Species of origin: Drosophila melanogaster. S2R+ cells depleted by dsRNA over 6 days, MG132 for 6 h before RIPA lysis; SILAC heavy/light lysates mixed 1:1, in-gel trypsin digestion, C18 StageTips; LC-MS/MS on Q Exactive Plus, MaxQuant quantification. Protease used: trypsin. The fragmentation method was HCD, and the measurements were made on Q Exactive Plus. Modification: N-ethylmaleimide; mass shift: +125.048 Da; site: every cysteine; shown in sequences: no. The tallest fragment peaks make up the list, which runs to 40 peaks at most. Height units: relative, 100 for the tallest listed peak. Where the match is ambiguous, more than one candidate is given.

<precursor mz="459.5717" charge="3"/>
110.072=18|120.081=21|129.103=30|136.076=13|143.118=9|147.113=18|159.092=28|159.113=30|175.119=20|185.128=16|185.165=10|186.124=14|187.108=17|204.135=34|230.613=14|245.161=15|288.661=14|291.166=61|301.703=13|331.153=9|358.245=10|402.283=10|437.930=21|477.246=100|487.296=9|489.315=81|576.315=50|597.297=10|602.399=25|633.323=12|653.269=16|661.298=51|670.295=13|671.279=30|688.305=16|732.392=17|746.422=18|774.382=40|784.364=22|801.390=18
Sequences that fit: {"QYHTTGLVWSGK": "99%"}
Modified residues: none
Monoisotopic mass: 1375.6884 Da
Bond coverage: 7 of 11
Protein match: Adenylyl cyclase-associated protein (capt, Q9VPX6)
Position in protein: 517-528
Taxon: Drosophila melanogaster
Precursor neutral mass: 1375.693 Da
Stretches of unproven order: Q1-T5
Fragment assignments: 147.113 is y1; 204.135 is y2; 291.166 is y3; 477.246 is y4; 576.315 is y5; 288.661 is y5 2+; 746.422 is y7; 688.305 is b6; 801.390 is b7; 129.103 is y1-H2O; 186.124 is y2-H2O; 187.108 is y2-NH3; 230.613 is y4-NH3 2+; 670.295 is b6-H2O; 671.279 is b6-NH3; 784.364 is b7-NH3; 110.072 is imm H; 136.076 is imm Y; 159.092 is imm W